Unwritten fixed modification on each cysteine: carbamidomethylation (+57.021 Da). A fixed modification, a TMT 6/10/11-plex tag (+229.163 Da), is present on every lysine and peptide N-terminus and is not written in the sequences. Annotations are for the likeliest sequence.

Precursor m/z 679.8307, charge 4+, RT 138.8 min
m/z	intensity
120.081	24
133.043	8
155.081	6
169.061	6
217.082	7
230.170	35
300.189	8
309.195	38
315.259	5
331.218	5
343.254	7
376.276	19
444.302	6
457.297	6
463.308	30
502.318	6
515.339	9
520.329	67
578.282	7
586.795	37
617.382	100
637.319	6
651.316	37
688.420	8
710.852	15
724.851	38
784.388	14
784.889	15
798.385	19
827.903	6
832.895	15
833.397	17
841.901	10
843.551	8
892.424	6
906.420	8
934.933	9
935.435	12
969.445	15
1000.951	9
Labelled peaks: [(376.276, "y1 +K"), (463.308, "y2 +S"), (520.329, "y3 +G"), (617.382, "y4 +P"), (309.195, "y4 2+"), (688.420, "y5 +A"), (343.254, "b1 +I"), (457.297, "b2 +N"), (586.795, "b7 2+"), (651.316, "b8 2+ +E"), (724.851, "b9 2+ +F"), (798.385, "b10 2+ +F"), (841.901, "b11 2+ +S"), (906.420, "b12 2+ +E"), (934.933, "b13 2+ +G"), (502.318, "y3-H2O"), (300.189, "y4-H2O 2+"), (578.282, "b7-NH3 2+"), (832.895, "b11-H2O 2+"), (315.259, "a1"), (155.081, "PG internal"), (217.082, "SE internal"), (120.081, "Imm-F"), (133.043, "Imm-C(cam)"), (230.170, "cleaved tag"), (833.397, "b11-H2O 2+ isotope"), (935.435, "b13 2+ isotope")]
Candidate: INHCRFDEFFSEGCAPGSK
Conf.: 99%
Runners-up: nothing close
Elemental formula: C113[13C]8H180N30[15N]2O35S2
Theoretical neutral mass: 2715.2939 Da
Share of listed intensity explained: 83%
Protein match: Serotransferrin (TF, P02787)
Location: 490-508
Taxon: Homo sapiens
Observed mass: 2715.294 Da

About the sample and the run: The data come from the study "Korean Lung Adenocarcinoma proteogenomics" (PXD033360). Species: Homo sapiens. Sample details: material: lung tissue; clinical group: never-smoker lung adenocarcinoma without EGFR or ALK alteration; extract: tryptic peptides, high-pH reversed-phase fraction, global proteome; fraction: 22. Proteolytic enzyme: trypsin. Mass spectrometer Q Exactive, fragmentation HCD.